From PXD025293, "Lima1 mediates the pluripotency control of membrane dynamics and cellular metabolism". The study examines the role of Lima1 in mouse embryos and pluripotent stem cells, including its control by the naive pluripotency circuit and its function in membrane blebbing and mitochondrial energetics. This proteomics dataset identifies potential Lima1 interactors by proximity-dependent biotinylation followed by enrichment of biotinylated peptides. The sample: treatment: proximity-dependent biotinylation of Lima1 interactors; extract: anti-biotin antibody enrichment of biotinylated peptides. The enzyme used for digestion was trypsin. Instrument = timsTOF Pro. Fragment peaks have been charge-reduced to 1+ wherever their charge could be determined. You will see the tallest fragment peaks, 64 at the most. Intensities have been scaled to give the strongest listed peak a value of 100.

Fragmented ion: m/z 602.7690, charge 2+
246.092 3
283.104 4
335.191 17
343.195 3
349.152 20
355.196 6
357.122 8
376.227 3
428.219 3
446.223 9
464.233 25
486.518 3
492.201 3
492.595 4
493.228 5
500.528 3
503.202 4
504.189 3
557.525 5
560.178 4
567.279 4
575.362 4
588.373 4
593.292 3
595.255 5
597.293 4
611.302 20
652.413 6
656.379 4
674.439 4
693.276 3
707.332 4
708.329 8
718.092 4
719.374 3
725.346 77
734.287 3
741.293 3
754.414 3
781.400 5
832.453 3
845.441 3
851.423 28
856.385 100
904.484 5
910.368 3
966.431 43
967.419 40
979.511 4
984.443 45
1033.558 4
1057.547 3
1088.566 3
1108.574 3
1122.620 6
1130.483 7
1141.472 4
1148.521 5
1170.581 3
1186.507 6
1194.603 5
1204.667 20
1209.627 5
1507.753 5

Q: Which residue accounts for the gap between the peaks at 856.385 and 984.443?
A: The residue matching the gap of 128.058 is glutamine (Q), residue mass 128.059.

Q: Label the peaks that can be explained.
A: int(MN) 246.092; y3+ 335.191; b3+ 349.152; y4-H2O+ 446.223; y4+ 464.233; y5-H2O+ 593.292; y5+ 611.302; y6-H2O+ 707.332; y6+ 725.346; b6+ 741.293; y7+ 856.385; y8-H2O+ 966.431; y8-NH3+ 967.419; y8+ 984.443; y9-NH3+ 1130.483

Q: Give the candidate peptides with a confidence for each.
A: GYQMNFETSK (prob. 0.99)

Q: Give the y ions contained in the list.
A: y3, y4, y5, y6, y7 and y8.

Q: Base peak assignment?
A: m/z 856.385 = y7+; the last 7 residues (MNFETSK), charge 1+.